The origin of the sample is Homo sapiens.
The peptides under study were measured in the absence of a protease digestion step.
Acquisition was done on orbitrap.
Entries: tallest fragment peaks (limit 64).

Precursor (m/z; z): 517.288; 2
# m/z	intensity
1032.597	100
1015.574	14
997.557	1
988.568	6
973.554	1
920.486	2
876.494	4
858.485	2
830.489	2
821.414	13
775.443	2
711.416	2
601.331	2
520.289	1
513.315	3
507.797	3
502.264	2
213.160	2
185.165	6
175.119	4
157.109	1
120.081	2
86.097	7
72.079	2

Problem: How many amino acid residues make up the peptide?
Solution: Residue count: 9.

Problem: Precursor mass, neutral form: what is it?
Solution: 1032.561 Da, i.e. (m/z − 1.00728) × 2.

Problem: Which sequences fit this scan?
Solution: {"IVGYVETPR": "99%"}

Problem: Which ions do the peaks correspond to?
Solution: 175.119 = y1, 502.264 = y4, 601.331 = y5, 821.414 = y7, 920.486 = y8, 213.160 = b2, 157.109 = y1-H2O, 185.165 = a2, 72.079 = imm. V, 86.097 = imm. L/I
Looks chimeric with: RTAALPTFR, charge 2, m/z 516.80; its peaks: 513.315 = b5, 520.289 = y4, 711.416 = b7, 775.443 = y7, 858.485 = b8, 876.494 = y8